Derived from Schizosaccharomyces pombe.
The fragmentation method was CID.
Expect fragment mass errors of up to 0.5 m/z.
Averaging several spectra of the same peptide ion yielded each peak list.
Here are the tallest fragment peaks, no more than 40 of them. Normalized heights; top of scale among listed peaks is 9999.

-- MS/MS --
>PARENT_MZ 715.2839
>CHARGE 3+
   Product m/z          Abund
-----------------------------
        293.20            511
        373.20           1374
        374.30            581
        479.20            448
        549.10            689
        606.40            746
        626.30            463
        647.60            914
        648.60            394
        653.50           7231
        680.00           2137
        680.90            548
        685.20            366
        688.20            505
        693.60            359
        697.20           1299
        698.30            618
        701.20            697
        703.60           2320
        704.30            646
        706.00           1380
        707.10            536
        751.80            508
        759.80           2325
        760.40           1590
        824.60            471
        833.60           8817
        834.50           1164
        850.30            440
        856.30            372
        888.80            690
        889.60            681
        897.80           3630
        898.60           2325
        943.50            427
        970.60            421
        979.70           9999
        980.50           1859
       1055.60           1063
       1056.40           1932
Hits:
1. GEYEFC[Carbamidomethyl]FDNHM[Oxidation]STFTDK [high]
PTMs: carbamidomethylation on C6 and oxidation on M11; Monoisotopic mass: 2142.8299 Da; Matched intensity: 58%; Bond coverage: 6 of 16; Protein: Uncharacterized membrane protein C17A5.08 (SPAC17A5.08, O13770); Residues: 91-107; Organism: Schizosaccharomyces pombe; Order not shown by the fragments: G1-E2, D8-K17
Identified fragments:
606.40 → y10 2+
680.00 → y11 2+
759.80 → y12 2+
833.60 → y13 2+
897.80 → y14 2+
979.70 → y15 2+
653.50 → y15 3+
479.20 → b4
626.30 → b5
647.60 → y15-H2O 3+ or y15-NH3 3+